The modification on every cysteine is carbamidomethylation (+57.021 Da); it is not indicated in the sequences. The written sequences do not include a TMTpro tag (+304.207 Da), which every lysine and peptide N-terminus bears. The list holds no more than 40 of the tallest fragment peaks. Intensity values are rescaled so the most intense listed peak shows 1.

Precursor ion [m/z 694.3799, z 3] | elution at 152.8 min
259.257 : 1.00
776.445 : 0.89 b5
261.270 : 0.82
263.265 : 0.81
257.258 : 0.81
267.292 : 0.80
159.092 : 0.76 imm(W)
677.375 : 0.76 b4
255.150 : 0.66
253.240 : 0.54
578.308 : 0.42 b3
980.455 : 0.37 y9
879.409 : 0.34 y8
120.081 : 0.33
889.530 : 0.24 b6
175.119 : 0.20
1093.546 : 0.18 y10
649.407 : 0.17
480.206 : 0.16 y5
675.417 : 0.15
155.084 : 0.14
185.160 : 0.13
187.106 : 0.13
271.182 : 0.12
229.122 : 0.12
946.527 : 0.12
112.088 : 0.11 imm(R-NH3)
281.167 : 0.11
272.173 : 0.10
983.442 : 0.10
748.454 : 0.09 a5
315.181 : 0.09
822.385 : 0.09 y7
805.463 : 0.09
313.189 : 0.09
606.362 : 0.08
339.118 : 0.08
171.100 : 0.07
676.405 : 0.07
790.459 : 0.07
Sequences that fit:
  TGDVVIVLTGWRPGSGY: high
Modifications: only the fixed ones
Chemical formula: C89[13C]7H150N22[15N]2O27
Precursor error: -4.8 ppm
Bond coverage: 9 of 16
Neutral mass: 2080.118 Da
Cleavage: one end was not made by the enzyme
Stretches of unproven order: T1-D3, W11-R12, P13-Y17

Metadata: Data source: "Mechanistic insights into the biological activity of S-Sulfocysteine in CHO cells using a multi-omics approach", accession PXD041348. The sample is from Cricetulus griseus. Experimental condition: run type: fraction series; strain: CHO-K1 GS; material: cells; extract: tryptic peptides, high pH reversed-phase fraction; fraction: fraction 4. The proteins underwent trypsin digestion. Mass spectrometer used: timsTOF Pro.